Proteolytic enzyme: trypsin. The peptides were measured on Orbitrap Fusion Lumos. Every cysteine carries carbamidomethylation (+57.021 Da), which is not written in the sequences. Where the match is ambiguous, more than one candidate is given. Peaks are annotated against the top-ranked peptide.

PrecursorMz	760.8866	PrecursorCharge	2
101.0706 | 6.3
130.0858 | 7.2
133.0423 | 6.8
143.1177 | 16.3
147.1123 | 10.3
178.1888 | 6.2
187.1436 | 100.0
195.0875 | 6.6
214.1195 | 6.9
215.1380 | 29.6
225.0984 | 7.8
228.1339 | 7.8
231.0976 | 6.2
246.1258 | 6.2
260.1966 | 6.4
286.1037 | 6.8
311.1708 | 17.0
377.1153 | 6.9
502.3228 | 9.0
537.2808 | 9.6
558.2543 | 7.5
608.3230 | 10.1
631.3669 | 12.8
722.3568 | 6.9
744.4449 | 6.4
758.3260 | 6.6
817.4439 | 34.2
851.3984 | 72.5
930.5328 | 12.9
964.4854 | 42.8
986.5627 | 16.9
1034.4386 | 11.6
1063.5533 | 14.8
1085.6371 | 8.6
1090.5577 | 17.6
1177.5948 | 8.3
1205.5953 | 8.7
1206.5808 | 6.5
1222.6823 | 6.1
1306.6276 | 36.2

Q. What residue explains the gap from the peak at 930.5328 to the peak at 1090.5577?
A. The peaks are 160.0249 apart, matching cysteine (C) with carbamidomethylation with residue mass 160.0306.

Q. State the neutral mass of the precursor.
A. Take the m/z, subtract 1.00728, multiply what remains by 2, and you get 1519.759 Da.

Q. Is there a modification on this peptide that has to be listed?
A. Modifications to report: none.

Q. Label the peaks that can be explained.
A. 187.1436: a2+ | 1306.6276: y10+ | 817.4439: y6+ | 215.1380: b2+ | 1090.5577: y8+ | 930.5328: y7+ | 631.3669: y5+ | 147.1123: y1+ | 502.3228: y4+ | 1205.5953: y9+ | 558.2543: internal-LWEE | 130.0858: y1-NH3+ | 133.0423: C(cam) immonium | 260.1966: y2+

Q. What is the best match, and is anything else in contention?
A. TLTDCLWEELLK
Confidence: confident

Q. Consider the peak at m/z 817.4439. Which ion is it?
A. mz=817.4439; ion=y6+; description=the last 6 residues (WEELLK), charge 1+

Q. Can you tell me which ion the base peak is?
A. The signal at m/z 187.1436 is annotated a2+: the first 2 residues (TL), charge 1+, minus CO.

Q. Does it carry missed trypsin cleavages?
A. No missed cleavages.